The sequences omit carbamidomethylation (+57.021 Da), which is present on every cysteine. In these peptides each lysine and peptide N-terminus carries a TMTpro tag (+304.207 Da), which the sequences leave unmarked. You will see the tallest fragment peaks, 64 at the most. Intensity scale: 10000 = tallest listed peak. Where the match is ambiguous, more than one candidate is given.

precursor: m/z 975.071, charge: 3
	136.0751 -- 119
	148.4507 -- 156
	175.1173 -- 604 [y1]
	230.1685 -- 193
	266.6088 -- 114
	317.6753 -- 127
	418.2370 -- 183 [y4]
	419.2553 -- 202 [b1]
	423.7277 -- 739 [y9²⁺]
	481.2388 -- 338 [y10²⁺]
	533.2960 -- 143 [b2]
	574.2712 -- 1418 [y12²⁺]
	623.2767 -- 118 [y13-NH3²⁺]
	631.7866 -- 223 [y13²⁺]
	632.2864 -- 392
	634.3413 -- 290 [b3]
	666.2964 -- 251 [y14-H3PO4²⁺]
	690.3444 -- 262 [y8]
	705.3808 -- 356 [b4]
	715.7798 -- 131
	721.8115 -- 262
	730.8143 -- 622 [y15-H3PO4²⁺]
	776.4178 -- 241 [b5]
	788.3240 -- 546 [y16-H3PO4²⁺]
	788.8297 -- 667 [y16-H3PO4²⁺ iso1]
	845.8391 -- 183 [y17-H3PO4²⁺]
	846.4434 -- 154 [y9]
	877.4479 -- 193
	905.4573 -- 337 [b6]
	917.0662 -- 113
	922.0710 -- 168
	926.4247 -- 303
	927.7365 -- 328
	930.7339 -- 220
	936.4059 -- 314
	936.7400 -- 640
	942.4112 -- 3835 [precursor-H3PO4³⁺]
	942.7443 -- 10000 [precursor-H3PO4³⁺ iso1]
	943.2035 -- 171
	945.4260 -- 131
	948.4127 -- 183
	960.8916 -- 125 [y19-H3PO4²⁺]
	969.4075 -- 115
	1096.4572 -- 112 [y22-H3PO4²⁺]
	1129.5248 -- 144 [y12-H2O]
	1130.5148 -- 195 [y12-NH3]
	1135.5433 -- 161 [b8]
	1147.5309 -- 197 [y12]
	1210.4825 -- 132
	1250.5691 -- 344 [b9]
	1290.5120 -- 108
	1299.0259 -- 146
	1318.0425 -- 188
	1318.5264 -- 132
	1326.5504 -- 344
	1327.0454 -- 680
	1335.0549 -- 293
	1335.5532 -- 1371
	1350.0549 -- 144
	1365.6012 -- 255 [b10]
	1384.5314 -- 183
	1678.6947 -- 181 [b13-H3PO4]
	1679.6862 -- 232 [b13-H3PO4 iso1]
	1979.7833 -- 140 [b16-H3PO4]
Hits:
#1 NNTAAETEDDES[Phospho]DGEDRGGGTSGVR, probability 99%
Modifications: phosphorylation on S12 | Molecular formula: C103[13C]7H177N34[15N]2O55P | Matched intensity: 75% | Bonds covered: 16 of 24 | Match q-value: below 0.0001 | Taxon: Homo sapiens | Precursor neutral mass: 2922.191 Da

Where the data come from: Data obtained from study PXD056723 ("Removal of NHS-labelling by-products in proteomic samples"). Species in the dataset: Homo sapiens and Bos taurus. The study develops a post-labelling treatment to reverse over-labelling of serine, threonine and tyrosine residues by NHS-ester isobaric (TMT) reagents, aiming to improve identification and quantitation. A BSA/casein digest was treated with methanol, ammonium hydroxide, hydroxylamine or methylamine, and TMTpro-labelled Expi293 human cell peptides were quenched with Tris, hydroxylamine or methylamine, then pooled and phospho-enriched to test compatibility with phosphopeptides. Experimental condition: strain: Expi293; material: cell line tryptic peptides; treatment: pooled quench conditions; extract: phosphopeptide enriched (Zr IMAC); pooled channels: Tris, hydroxylamine, methylamine quench. The digest was prepared with trypsin. Data were collected with HCD fragmentation on Orbitrap Ascend.